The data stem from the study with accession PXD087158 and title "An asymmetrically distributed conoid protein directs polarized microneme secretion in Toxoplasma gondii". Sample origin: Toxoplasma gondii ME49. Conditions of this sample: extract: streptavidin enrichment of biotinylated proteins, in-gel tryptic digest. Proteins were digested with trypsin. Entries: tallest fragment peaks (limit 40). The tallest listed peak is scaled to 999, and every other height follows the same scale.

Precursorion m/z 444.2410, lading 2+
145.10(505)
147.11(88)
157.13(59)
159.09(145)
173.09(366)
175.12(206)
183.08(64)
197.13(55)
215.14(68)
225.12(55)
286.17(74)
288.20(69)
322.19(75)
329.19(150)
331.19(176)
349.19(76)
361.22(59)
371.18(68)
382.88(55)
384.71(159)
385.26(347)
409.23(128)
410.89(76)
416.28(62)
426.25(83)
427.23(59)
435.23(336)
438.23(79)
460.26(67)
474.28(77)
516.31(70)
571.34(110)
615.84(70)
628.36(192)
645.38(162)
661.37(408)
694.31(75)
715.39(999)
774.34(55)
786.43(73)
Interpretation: TASGWPLR 99%
Elemental formula: C40H62N12O11
Precursor error: +1.5 ppm
Cleavages seen: 7 of 7
Protein: PLU-1 family protein (TGME49_253750, S8F7G4)
Residues: 5957-5964
Precursor neutral mass: 886.467 Da
Residues the ladder does not order: none
Fragment assignments: y6 at 715.39; a2 at 145.10; b2 at 173.09; y3 at 385.26; prec-H2O++ at 435.23; y1 at 175.12; y5 at 628.36; y7-H2O++ at 384.71; imm. W at 159.09; y4 at 571.34; y6-H2O++ at 349.19; y4++ at 286.17; y7 at 786.43; y2 at 288.20